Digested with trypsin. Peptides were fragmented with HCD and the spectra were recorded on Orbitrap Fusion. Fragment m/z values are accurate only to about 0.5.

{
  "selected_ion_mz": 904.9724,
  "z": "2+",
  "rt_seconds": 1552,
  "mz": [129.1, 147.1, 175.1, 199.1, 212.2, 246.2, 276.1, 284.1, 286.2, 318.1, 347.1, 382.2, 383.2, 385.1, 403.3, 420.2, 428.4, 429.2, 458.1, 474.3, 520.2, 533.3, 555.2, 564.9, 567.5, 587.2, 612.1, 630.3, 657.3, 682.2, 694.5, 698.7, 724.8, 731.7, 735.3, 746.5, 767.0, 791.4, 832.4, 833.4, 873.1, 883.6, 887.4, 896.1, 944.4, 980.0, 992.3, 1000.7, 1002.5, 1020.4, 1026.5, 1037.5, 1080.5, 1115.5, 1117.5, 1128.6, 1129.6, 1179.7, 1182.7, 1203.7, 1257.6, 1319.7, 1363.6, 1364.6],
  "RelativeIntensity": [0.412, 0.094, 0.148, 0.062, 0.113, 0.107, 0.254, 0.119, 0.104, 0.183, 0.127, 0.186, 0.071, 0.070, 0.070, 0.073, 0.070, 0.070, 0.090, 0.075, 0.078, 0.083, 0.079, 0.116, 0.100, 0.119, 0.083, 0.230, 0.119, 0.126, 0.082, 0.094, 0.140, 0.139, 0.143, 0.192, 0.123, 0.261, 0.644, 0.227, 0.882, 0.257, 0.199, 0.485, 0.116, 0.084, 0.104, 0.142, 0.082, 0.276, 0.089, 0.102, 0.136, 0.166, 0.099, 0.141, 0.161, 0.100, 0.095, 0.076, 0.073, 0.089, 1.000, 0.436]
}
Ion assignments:
| m/z | ion |
|---|---|
| 147.1 | y1 |
| 347.1 | y3 |
| 533.3 | y4 |
| 630.3 | y5 |
| 1080.5 | y9 |
| 1363.6 | y12 |
| 746.5 | y13++ |
| 318.1 | b3 |
| 1179.7 | b11 |
| 129.1 | y1-H2O |
| 429.2 | b4-NH3 |
| 896.1 | precursor-H2O++ |
| 1364.6 | y12 M+1 |
Candidate: LGM(ox)KPGEAIEHPWVTK (0.99)
Monoisotopic mass: 1807.9291 Da | Precursor mass error: +0.6 ppm | Intensity explained: 32% | Backbone bonds with an ion: 7 of 15 | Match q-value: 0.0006 | Neutral mass: 1807.930 Da